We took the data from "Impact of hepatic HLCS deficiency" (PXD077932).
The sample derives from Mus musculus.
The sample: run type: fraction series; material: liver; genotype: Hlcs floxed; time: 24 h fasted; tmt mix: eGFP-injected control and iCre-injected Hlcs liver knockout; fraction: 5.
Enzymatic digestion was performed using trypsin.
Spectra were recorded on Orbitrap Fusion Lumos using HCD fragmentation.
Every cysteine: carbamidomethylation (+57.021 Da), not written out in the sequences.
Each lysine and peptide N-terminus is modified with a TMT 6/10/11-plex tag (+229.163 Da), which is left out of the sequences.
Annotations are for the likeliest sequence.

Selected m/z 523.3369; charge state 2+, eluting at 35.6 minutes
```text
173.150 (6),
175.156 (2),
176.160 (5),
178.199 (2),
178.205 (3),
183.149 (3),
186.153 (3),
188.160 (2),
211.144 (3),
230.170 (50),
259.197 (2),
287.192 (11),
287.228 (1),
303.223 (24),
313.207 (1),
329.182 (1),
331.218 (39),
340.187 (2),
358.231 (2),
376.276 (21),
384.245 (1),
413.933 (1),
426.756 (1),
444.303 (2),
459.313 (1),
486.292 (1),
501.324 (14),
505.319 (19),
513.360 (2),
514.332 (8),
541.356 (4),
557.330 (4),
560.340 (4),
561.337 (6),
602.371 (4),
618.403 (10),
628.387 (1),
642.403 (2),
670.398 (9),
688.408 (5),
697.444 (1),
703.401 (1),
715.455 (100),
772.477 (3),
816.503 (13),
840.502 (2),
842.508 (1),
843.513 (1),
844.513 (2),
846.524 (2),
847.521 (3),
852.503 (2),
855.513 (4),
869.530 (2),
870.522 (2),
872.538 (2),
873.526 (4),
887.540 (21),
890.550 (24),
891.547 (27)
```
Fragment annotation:
y2	331.218
y4	501.324
b2	444.303
b4	602.371
b5	715.455
y2-H2O	313.207
b5-H2O	697.444
precursor-H2O++	514.332
intact tag	230.170
Best match: LTTGIRR
Reliability: 0.60
Other candidates: TITVVQR [0.05]; something else [0.35]